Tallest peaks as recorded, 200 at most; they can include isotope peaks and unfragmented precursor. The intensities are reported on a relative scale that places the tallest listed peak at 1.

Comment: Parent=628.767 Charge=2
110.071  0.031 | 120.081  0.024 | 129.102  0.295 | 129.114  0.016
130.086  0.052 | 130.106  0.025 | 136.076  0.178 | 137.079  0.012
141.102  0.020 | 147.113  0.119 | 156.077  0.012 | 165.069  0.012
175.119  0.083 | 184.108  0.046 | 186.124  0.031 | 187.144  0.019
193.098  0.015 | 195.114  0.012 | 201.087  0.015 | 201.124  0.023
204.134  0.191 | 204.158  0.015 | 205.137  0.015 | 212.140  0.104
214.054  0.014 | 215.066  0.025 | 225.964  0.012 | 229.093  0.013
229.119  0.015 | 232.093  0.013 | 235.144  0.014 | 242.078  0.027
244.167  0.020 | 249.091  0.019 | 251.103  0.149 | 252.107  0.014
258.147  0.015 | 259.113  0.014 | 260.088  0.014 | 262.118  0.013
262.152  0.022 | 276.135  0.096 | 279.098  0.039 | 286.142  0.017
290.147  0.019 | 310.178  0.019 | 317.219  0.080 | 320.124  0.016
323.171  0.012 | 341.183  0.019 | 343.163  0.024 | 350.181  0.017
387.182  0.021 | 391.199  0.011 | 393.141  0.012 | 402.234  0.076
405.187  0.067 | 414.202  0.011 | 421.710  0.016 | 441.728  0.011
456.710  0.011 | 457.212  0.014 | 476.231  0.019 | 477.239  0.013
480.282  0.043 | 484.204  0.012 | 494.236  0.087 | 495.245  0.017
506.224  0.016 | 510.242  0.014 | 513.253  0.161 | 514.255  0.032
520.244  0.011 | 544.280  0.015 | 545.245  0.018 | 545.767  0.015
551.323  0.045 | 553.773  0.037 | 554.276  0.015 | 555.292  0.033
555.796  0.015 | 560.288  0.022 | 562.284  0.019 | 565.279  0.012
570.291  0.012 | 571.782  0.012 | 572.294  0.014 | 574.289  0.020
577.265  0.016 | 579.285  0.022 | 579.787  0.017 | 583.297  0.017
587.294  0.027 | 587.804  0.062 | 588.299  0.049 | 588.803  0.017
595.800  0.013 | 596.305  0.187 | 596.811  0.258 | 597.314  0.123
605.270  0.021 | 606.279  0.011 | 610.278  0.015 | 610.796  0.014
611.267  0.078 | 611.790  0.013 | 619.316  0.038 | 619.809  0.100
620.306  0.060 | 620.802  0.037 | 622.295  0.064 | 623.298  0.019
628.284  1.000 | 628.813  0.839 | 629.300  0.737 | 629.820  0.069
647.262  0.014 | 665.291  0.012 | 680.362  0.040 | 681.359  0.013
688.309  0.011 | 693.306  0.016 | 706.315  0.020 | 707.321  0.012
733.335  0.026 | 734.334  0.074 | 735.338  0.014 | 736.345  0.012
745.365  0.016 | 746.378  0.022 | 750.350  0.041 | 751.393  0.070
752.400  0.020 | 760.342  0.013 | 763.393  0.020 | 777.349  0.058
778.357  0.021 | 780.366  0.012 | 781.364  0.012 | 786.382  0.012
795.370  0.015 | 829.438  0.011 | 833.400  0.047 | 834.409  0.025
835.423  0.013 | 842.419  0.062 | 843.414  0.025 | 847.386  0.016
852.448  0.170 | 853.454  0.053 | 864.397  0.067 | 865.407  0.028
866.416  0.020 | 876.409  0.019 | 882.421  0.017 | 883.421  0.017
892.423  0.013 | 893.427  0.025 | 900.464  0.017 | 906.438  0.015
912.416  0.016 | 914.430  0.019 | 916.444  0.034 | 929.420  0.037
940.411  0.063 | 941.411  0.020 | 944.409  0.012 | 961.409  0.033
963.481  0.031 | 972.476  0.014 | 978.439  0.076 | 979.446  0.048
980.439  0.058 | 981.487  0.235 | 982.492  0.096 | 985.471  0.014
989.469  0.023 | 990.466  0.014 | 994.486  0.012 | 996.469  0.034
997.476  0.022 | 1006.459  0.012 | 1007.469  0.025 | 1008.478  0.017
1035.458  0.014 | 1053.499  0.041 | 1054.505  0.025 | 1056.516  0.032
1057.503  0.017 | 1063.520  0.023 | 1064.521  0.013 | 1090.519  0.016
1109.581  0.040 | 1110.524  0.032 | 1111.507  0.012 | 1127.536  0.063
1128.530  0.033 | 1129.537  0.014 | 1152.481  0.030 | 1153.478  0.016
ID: DYNNQQGFDR - 0.99
Molecular formula: C52H73N17O20
Residues the ladder does not order: D1-Y2, G7-F8
Peaks accounted for: y1 175.119 | y2 290.147 | y4 494.236 | y5 622.295 | y6 750.350 | y7 864.397 | y8 978.439 | b2 279.098 | b3 393.141 | y5-NH3 605.270 | y8-NH3 961.409 | a2 251.103 | Imm-F 120.081 | Imm-R 129.114 | Imm-Y 136.076 | Imm-Y+i 137.079 | a2+i 252.107 | y5-NH3+i 606.279 | y5+i 623.298 | y7+i 865.407 | y7+2i 866.416 | y8+i 979.446

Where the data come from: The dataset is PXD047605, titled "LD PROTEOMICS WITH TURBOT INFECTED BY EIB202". Origin (species): Scophthalmus maximus. Recorded for this sample: material: liver lipid droplets; time: 48 hours post-injection; treatment: PBS injection (control). The protease here was trypsin. Fragmentation by HCD; spectra measured on Q Exactive HF.